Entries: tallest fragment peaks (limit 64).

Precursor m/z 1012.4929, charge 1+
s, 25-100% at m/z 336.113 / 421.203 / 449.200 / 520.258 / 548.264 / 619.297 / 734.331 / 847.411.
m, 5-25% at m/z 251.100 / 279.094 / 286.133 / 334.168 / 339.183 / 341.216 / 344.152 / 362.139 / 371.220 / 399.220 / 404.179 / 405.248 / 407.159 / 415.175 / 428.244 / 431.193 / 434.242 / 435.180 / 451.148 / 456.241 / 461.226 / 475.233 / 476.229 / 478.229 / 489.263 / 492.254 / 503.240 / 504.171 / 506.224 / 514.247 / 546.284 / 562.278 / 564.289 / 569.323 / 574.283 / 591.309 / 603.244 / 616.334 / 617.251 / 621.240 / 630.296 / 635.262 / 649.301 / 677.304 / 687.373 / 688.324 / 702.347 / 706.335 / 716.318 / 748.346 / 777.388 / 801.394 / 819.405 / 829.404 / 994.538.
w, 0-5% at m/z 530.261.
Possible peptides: {"DYGIVADLF": "99%"}
PTMs: none | Elemental formula: C48H69N9O15 | Monoisotopic mass: 1011.4913 Da | Intensity explained: 61% | Backbone bonds with an ion: 7 of 8 | Protein: Electron transfer flavoprotein subunit alpha, mitochondrial (ETFA, P13804) | Position in protein: 312-320 | Measured neutral mass: 1011.486 Da | Order not fixed by the main ion series: D1-Y2
Assigned peaks:
251.100 a2+
279.094 b2+
286.133 int. VAD
334.168 int. YGI
336.113 b3+
341.216 int. GIVA
399.220 int. IVAD
421.203 a4+
431.193 b4-H2O+
449.200 b4+
530.261 b5-H2O+
546.284 y5-H2O+
548.264 b5+
564.289 y5+
591.309 a6+
619.297 b6+
706.335 a7+
716.318 b7-H2O+
734.331 b7+
819.405 a8+
829.404 b8-H2O+
847.411 b8+

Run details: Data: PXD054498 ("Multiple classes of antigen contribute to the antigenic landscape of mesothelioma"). This one is from Homo sapiens. No protease was added before measurement. Measurements were performed with Bruker Daltonics timsTOF series as the instrument.